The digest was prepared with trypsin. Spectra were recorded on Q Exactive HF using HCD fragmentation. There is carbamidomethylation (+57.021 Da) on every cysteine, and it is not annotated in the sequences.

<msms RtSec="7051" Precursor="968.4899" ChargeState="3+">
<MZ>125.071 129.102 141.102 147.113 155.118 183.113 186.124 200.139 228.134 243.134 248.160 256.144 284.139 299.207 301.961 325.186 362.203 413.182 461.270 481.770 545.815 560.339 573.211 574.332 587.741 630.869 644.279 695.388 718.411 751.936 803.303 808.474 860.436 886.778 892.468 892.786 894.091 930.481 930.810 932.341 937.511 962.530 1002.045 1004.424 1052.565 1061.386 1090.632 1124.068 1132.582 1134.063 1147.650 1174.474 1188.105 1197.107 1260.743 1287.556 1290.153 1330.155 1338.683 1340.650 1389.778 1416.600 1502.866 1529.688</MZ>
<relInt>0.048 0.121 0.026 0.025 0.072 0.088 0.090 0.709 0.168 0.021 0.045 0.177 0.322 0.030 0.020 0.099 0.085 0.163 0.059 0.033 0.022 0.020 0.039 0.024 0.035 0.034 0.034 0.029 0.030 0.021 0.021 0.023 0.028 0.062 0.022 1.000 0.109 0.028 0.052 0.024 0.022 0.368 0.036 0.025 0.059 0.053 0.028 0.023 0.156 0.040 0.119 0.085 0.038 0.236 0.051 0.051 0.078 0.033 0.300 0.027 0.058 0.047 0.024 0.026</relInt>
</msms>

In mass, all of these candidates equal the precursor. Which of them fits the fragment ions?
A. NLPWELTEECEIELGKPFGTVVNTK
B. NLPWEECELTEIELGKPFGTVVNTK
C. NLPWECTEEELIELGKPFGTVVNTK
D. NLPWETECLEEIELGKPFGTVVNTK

Option: C; peptide: NLPWECTEEELIELGKPFGTVVNTK. b and y ions matched to peaks: 24 for A, 24 for B, 28 for C and 25 for D.

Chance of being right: 99%
Ions assigned:
y23+++	892.79
a2	200.14
y9	962.53
PW internal	284.14
y23++	1338.68
y21++	1197.11
PW-CO internal	256.14
b2	228.13
PWE internal	413.18
y20++	1132.58
y1-H2O	129.10
y11	1147.65
b3	325.19
GK internal	186.12
y3	362.20
y22++	1290.15
y4	461.27
y19++	1052.57
y13	1389.78
y24+++ 13C	930.81
y12	1260.74
y2	248.16
PWEC internal	573.21
y21-H2O++	1188.11
y18++	1002.05
y12++	630.87
y23-NH3++	1330.16
y9++	481.77
y7	718.41
LGK internal	299.21
y13++	695.39
y22+++	860.44
y10	1090.63
y24+++	930.48
y1	147.11
y14	1502.87
y11++	574.33
y20-NH3++	1124.07
y15++	808.47
y17++	937.51
y10++	545.82
EL internal	243.13
PWECTE internal	803.30
y14++	751.94
y5	560.34